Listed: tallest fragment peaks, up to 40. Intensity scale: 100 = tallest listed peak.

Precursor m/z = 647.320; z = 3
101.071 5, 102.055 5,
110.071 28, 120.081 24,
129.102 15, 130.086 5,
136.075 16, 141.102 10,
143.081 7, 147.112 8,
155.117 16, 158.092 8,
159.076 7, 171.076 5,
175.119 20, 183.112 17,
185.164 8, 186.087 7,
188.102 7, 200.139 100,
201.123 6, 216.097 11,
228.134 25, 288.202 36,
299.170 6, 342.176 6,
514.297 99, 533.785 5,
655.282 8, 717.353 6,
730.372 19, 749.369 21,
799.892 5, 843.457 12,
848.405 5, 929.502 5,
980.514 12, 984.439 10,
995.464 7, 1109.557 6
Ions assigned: {"175.119": "y1", "288.202": "y2", "514.297": "y4", "730.372": "y6", "843.457": "y7", "980.514": "y8", "1109.557": "y9", "749.369": "y13(2+)", "799.892": "y14(2+)", "228.134": "b2", "342.176": "b3", "158.092": "y1-17", "848.405": "y15-17(2+)", "200.139": "a2", "188.102": "int(NT-28)", "216.097": "int(NT)", "655.282": "int(PSGFEH)", "102.055": "Imm-E", "110.071": "Imm-H", "120.081": "Imm-F"}
Peptide: NINTPSGFEHITDPELR
Match confidence: 99%
Formula: C84H130N24O29
Calculated monoisotopic mass: 1938.9436 Da
Intensity explained: 73%
Backbone bonds with an ion: 10 of 16
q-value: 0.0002
Protein match: Transcription factor (stwl, Q24156)
Protein's organism: Drosophila melanogaster
Measured neutral mass: 1938.938 Da
Termini: one end was not made by the enzyme
Residues whose order the peaks leave open: N1-I2, P5-F8, T12-D13, P14-E15

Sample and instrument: Derived from Drosophila melanogaster. Proteins were proteolysed with trypsin. The fragmentation method was HCD, and the measurements were made on Q Exactive.